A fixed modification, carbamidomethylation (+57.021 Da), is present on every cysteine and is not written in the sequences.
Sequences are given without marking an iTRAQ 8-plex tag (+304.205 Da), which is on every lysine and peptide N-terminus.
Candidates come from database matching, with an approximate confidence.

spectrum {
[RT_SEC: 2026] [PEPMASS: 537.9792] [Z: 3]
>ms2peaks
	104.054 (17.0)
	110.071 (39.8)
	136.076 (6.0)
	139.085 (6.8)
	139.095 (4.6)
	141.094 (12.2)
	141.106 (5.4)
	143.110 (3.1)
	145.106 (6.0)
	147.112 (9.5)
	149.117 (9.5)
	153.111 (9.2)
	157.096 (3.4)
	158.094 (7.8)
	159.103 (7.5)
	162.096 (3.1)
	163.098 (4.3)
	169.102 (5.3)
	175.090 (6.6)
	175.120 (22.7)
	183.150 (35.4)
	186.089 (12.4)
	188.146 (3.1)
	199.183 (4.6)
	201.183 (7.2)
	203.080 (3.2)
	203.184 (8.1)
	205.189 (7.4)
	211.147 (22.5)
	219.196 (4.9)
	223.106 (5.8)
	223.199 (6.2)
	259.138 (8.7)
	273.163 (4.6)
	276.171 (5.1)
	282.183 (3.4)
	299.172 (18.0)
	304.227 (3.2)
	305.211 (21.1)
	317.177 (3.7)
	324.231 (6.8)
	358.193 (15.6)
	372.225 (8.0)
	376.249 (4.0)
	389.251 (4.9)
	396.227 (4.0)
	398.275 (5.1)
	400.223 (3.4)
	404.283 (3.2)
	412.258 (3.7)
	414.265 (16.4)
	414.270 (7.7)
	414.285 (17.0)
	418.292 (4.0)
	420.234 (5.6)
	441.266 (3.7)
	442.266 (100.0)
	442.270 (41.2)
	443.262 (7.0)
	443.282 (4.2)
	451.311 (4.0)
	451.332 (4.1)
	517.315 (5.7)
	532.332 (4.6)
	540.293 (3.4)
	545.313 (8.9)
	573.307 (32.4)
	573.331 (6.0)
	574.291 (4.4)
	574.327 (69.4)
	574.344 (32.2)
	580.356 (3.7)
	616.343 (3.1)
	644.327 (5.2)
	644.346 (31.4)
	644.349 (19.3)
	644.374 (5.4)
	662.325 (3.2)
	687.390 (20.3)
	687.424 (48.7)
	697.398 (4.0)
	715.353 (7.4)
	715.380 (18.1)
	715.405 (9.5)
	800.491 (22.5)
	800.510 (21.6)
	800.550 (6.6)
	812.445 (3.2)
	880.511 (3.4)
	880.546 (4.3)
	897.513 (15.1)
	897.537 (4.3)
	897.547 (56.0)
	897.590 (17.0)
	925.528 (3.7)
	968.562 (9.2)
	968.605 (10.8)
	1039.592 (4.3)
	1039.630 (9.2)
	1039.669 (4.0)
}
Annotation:
y1 +R	175.12
y2 +T	276.17
y3 +L	389.25
y4 +Q	517.32
y5 +G	574.33
y6 +I	687.42
y7 +L	800.49
y8 +P	897.55
y9 +A	968.61
y10 +A	1039.63
b1 +H	442.27
b2 +M	573.31
b3 +A	644.35
b4 +A	715.38
b4 2+	358.19
b5 +P	812.45
b6 +L	925.53
y1-NH3	158.09
y2-NH3	259.14
y3-NH3	372.23
y8-NH3	880.51
a1	414.27
a2	545.31
a3	616.34
a4	687.39
int GQ	186.09
int APL	282.18
int IGQ	299.17
int LIGQ	412.26
immonium M	104.05
immonium H	110.07
intact tag	305.21
Candidates: {"HMAAPLIGQLTR": "99%"}
Chemical formula: C64[13C]7H122N21[15N]O18S; Theoretical neutral mass: 1610.9233 Da; Precursor error: -4.7 ppm; Matched intensity: 48%; Source protein: Laminin subunit alpha 2 (LAMA2, A0ABI7XR20); Taxon: Felis catus; Order not fixed by the main ion series: none

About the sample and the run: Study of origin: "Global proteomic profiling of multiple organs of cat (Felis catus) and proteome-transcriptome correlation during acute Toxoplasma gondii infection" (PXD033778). Source organism: Felis catus. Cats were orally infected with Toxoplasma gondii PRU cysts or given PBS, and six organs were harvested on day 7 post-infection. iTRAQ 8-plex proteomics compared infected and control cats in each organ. Cleavage enzyme: trypsin. Run on TripleTOF 5600.